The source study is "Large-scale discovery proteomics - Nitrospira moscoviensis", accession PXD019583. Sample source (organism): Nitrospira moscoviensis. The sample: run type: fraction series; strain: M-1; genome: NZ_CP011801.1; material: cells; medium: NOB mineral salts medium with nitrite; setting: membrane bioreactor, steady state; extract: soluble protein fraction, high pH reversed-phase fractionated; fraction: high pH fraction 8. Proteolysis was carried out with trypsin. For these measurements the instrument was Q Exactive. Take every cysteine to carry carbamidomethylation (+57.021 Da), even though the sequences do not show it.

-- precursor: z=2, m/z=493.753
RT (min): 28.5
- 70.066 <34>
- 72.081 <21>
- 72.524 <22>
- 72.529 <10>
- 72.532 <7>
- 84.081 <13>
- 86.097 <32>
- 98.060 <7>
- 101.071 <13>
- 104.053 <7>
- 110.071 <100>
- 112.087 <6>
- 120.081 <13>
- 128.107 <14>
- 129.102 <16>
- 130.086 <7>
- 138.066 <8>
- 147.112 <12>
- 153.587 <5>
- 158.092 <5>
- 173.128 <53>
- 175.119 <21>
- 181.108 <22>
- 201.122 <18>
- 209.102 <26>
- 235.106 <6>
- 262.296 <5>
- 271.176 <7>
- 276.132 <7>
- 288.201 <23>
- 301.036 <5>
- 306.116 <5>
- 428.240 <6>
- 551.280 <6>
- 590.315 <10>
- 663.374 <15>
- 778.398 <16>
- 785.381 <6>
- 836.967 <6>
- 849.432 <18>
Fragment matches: {"72.08": "imm V", "86.10": "imm L/I", "110.07": "imm H", "112.09": "imm R-17", "120.08": "imm F", "158.09": "y1-17", "175.12": "y1", "181.11": "a2", "209.10": "b2", "271.18": "y2-17", "288.20": "y2", "306.12": "b3-18", "663.37": "y5", "778.40": "y6", "849.43": "y7"}
Candidates:
* HADFVELR | almost certain, 99%
Calculated mass: 985.4981 Da
Matched intensity: 52%
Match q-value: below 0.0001
Taxon: Nitrospira moscoviensis
Order not fixed by the main ion series: F4-E6